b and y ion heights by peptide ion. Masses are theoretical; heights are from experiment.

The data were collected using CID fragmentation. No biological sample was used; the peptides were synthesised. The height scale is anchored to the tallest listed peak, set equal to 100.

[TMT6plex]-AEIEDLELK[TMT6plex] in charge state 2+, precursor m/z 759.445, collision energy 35
- peak 1217.683 / 10 = y(8)
- peak 1142.614 / 17 = b(8)
- peak 1088.640 / 18 = y(7)
- peak 1029.530 / 39 = b(7)
- peak 975.556 / 25 = y(6)
- peak 900.488 / 17 = b(6)
- peak 846.513 / 26 = y(5)
- peak 787.404 / 98 = b(5)
- peak 731.486 / 100 = y(4)
- peak 672.377 / 30 = b(4)
- peak 618.402 / 18 = y(3)
- peak 544.824 / 6 = y(7)^2
- peak 543.334 / 18 = b(3)
- peak 489.360 / 49 = y(2)
- peak 430.250 / 42 = b(2)
- peak 376.276 / 29 = y(1)
- peak 301.207 / 15 = b(1)

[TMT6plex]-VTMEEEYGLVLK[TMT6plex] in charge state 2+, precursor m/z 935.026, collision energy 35
- peak 1540.813 / 88 = y(11)
- peak 1493.776 / 47 = b(11)
- peak 1439.765 / 30 = y(10)
- peak 1380.692 / 88 = b(10)
- peak 1308.725 / 41 = y(9)
- peak 1281.623 / 86 = b(9)
- peak 1179.682 / 60 = y(8)
- peak 1168.539 / 63 = b(8)
- peak 1111.518 / 64 = b(7)
- peak 1050.640 / 51 = y(7)
- peak 948.455 / 89 = b(6)
- peak 921.597 / 65 = y(6)
- peak 819.412 / 72 = b(5)
- peak 758.534 / 89 = y(5)
- peak 720.386 / 1 = y(10)^2
- peak 701.512 / 25 = y(4)
- peak 690.369 / 69 = b(4)
- peak 588.428 / 61 = y(3)
- peak 561.327 / 27 = b(3)
- peak 489.360 / 100 = y(2)
- peak 430.286 / 29 = b(2)
- peak 376.276 / 79 = y(1)
- peak 329.239 / 35 = b(1)

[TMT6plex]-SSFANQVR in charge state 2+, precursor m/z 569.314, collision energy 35
- peak 963.510 / 48 = b(7)
- peak 864.441 / 83 = b(6)
- peak 821.426 / 41 = y(7)
- peak 736.383 / 42 = b(5)
- peak 734.394 / 27 = y(6)
- peak 622.340 / 73 = b(4)
- peak 587.326 / 18 = y(5)
- peak 551.303 / 100 = b(3)
- peak 516.289 / 15 = y(4)
- peak 411.217 / 1 = y(7)^2
- peak 404.234 / 19 = b(2)
- peak 402.246 / 8 = y(3)
- peak 367.701 / 4 = y(6)^2
- peak 317.202 / 19 = b(1)
- peak 294.167 / 1 = y(5)^2
- peak 274.187 / 5 = y(2)
- peak 258.648 / 1 = y(4)^2
- peak 175.119 / 26 = y(1)

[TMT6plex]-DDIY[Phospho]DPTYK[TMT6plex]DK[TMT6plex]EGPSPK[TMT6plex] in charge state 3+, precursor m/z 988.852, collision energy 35
- peak 1764.813 / 5 = b(10)
- peak 1315.762 / 3 = y(8)
- peak 1310.679 / 13 = y(16)^2
- peak 1292.529 / 2 = b(8)
- peak 1253.166 / 6 = y(15)^2
- peak 1246.614 / 2 = b(15)^2
- peak 1203.098 / 2 = b(14)^2
- peak 1200.735 / 13 = y(7)
- peak 1196.624 / 4 = y(14)^2
- peak 1154.571 / 4 = b(13)^2
- peak 1129.465 / 3 = b(7)
- peak 1126.061 / 19 = b(12)^2
- peak 1075.109 / 3 = y(13)^2
- peak 1061.539 / 3 = b(11)^2
- peak 1028.417 / 2 = b(6)
- peak 1017.596 / 100 = y(12)^2
- peak 931.365 / 76 = b(5)
- peak 918.545 / 6 = y(10)^2
- peak 882.910 / 22 = b(10)^2
- peak 843.477 / 4 = y(6)
- peak 837.014 / 8 = y(9)^2
- peak 825.397 / 4 = b(9)^2
- peak 816.338 / 5 = b(4)
- peak 714.435 / 9 = y(5)
- peak 658.385 / 4 = y(8)^2
- peak 657.413 / 5 = y(4)
- peak 600.871 / 28 = y(7)^2
- peak 573.308 / 4 = b(3)
- peak 560.361 / 3 = y(3)
- peak 473.328 / 12 = y(2)
- peak 460.224 / 5 = b(2)
- peak 376.276 / 7 = y(1)
- peak 357.721 / 1 = y(5)^2
- peak 345.197 / 5 = b(1)

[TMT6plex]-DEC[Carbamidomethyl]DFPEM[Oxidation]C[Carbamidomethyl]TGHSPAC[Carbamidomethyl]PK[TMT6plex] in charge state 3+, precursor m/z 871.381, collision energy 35
- peak 1587.596 / 6 = b(11)
- peak 1269.496 / 3 = b(8)
- peak 1134.473 / 3 = y(17)^2
- peak 1122.461 / 15 = b(7)
- peak 1082.561 / 6 = y(8)
- peak 1069.952 / 6 = y(16)^2
- peak 1025.540 / 6 = y(7)
- peak 990.392 / 3 = b(15)^2
- peak 932.423 / 35 = y(14)^2
- peak 906.347 / 47 = b(13)^2
- peak 896.366 / 32 = b(5)
- peak 888.481 / 41 = y(6)
- peak 862.831 / 6 = b(12)^2
- peak 858.889 / 3 = y(13)^2
- peak 801.449 / 100 = y(5)
- peak 749.297 / 62 = b(4)
- peak 745.841 / 9 = y(11)^2
- peak 704.396 / 9 = y(4)
- peak 672.324 / 3 = y(10)^2
- peak 634.270 / 6 = b(3)
- peak 633.359 / 12 = y(3)
- peak 513.274 / 6 = y(7)^2
- peak 474.240 / 9 = b(2)
- peak 473.328 / 29 = y(2)
- peak 376.276 / 6 = y(1)
- peak 345.197 / 3 = b(1)

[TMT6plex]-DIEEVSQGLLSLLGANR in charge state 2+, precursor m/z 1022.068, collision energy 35
- peak 1869.017 / 7 = b(16)
- peak 1754.974 / 4 = b(15)
- peak 1698.938 / 25 = y(16)
- peak 1683.937 / 4 = b(14)
- peak 1626.915 / 15 = b(13)
- peak 1585.854 / 31 = y(15)
- peak 1513.831 / 4 = b(12)
- peak 1456.812 / 37 = y(14)
- peak 1400.747 / 12 = b(11)
- peak 1327.769 / 45 = y(13)
- peak 1313.715 / 28 = b(10)
- peak 1228.701 / 88 = y(12)
- peak 1200.631 / 32 = b(9)
- peak 1141.669 / 21 = y(11)
- peak 1087.547 / 24 = b(8)
- peak 1030.525 / 14 = b(7)
- peak 956.589 / 12 = y(9)
- peak 902.467 / 24 = b(6)
- peak 843.505 / 30 = y(8)
- peak 815.435 / 69 = b(5)
- peak 730.421 / 38 = y(7)
- peak 716.366 / 100 = b(4)
- peak 643.389 / 13 = y(6)
- peak 587.324 / 51 = b(3)
- peak 571.338 / 1 = y(11)^2
- peak 530.305 / 13 = y(5)
- peak 458.281 / 23 = b(2)
- peak 417.220 / 16 = y(4)
- peak 360.199 / 2 = y(3)
- peak 345.197 / 35 = b(1)

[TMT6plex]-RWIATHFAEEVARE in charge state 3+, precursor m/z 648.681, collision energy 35
- peak 1188.564 / 3 = y(10)
- peak 1141.647 / 5 = b(7)
- peak 1087.517 / 8 = y(9)
- peak 994.578 / 8 = b(6)
- peak 950.458 / 69 = y(8)
- peak 898.992 / 5 = b(13)^2
- peak 857.519 / 21 = b(5)
- peak 820.941 / 14 = b(12)^2
- peak 803.389 / 100 = y(7)
- peak 785.422 / 17 = b(11)^2
- peak 779.886 / 4 = y(13)^2
- peak 756.472 / 9 = b(4)
- peak 735.888 / 62 = b(10)^2
- peak 732.352 / 38 = y(6)
- peak 686.846 / 4 = y(12)^2
- peak 685.435 / 9 = b(3)
- peak 671.367 / 42 = b(9)^2
- peak 630.304 / 21 = y(11)^2
- peak 606.846 / 53 = b(8)^2
- peak 603.310 / 31 = y(5)
- peak 594.786 / 9 = y(10)^2
- peak 572.351 / 42 = b(2)
- peak 571.327 / 42 = b(7)^2
- peak 544.262 / 16 = y(9)^2
- peak 497.793 / 69 = b(6)^2
- peak 475.733 / 30 = y(8)^2
- peak 474.267 / 32 = y(4)
- peak 429.263 / 14 = b(5)^2
- peak 402.198 / 5 = y(7)^2
- peak 386.271 / 5 = b(1)
- peak 378.740 / 3 = b(4)^2
- peak 375.199 / 5 = y(3)
- peak 343.221 / 4 = b(3)^2
- peak 304.162 / 3 = y(2)
- peak 286.679 / 5 = b(2)^2

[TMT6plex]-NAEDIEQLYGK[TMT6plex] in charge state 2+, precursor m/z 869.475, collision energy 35
- peak 1394.736 / 12 = y(10)
- peak 1362.674 / 5 = b(10)
- peak 1323.699 / 10 = y(9)
- peak 1305.652 / 21 = b(9)
- peak 1194.657 / 20 = y(8)
- peak 1142.589 / 27 = b(8)
- peak 1079.630 / 72 = y(7)
- peak 1029.505 / 30 = b(7)
- peak 966.546 / 24 = y(6)
- peak 901.446 / 30 = b(6)
- peak 837.503 / 28 = y(5)
- peak 772.404 / 22 = b(5)
- peak 709.445 / 25 = y(4)
- peak 659.320 / 100 = b(4)
- peak 597.832 / 6 = y(8)^2
- peak 596.361 / 44 = y(3)
- peak 544.293 / 20 = b(3)
- peak 433.297 / 29 = y(2)
- peak 415.250 / 10 = b(2)
- peak 376.276 / 9 = y(1)
- peak 344.213 / 12 = b(1)

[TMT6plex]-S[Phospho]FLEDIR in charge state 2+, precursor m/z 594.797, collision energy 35
- peak 1014.475 / 4 = b(6)
- peak 901.391 / 82 = b(5)
- peak 792.425 / 6 = y(6)
- peak 786.364 / 6 = b(4)
- peak 657.321 / 4 = b(3)
- peak 645.357 / 2 = y(5)
- peak 544.237 / 2 = b(2)
- peak 532.273 / 5 = y(4)
- peak 403.230 / 4 = y(3)
- peak 397.169 / 5 = b(1)
- peak 288.203 / 100 = y(2)
- peak 175.119 / 4 = y(1)

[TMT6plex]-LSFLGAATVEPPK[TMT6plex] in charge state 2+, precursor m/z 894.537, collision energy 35
- peak 1445.820 / 5 = y(12)
- peak 1358.788 / 2 = y(11)
- peak 1315.746 / 2 = b(11)
- peak 1218.693 / 94 = b(10)
- peak 1211.720 / 6 = y(10)
- peak 1098.636 / 17 = y(9)
- peak 1089.651 / 12 = b(9)
- peak 1041.614 / 5 = y(8)
- peak 990.582 / 20 = b(8)
- peak 970.577 / 13 = y(7)
- peak 899.540 / 3 = y(6)
- peak 818.497 / 40 = b(6)
- peak 798.492 / 8 = y(5)
- peak 747.460 / 17 = b(5)
- peak 699.424 / 16 = y(4)
- peak 690.439 / 23 = b(4)
- peak 577.355 / 16 = b(3)
- peak 570.381 / 100 = y(3)
- peak 549.821 / 4 = y(9)^2
- peak 473.328 / 14 = y(2)
- peak 430.286 / 7 = b(2)
- peak 376.276 / 47 = y(1)
- peak 343.254 / 5 = b(1)

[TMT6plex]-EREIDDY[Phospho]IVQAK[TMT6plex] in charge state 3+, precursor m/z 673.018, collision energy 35
- peak 1442.677 / 3 = b(9)
- peak 1343.608 / 4 = b(8)
- peak 1260.607 / 4 = y(8)
- peak 1230.524 / 3 = b(7)
- peak 1145.581 / 12 = y(7)
- peak 1030.554 / 20 = y(6)
- peak 987.494 / 3 = b(6)
- peak 872.468 / 5 = b(5)
- peak 829.921 / 3 = y(11)^2
- peak 821.390 / 21 = b(11)^2
- peak 787.524 / 12 = y(5)
- peak 785.871 / 50 = b(10)^2
- peak 757.441 / 4 = b(4)
- peak 721.842 / 82 = b(9)^2
- peak 687.349 / 1 = y(9)^2
- peak 644.357 / 10 = b(3)
- peak 630.807 / 2 = y(8)^2
- peak 615.766 / 100 = b(7)^2
- peak 575.371 / 67 = y(3)
- peak 573.294 / 1 = y(7)^2
- peak 515.314 / 3 = b(2)
- peak 494.251 / 84 = b(6)^2
- peak 447.313 / 47 = y(2)
- peak 436.737 / 45 = b(5)^2
- peak 379.224 / 11 = b(4)^2
- peak 376.276 / 36 = y(1)
- peak 359.213 / 4 = b(1)
- peak 337.724 / 2 = y(4)^2
- peak 322.682 / 9 = b(3)^2
- peak 288.189 / 2 = y(3)^2
- peak 258.161 / 3 = b(2)^2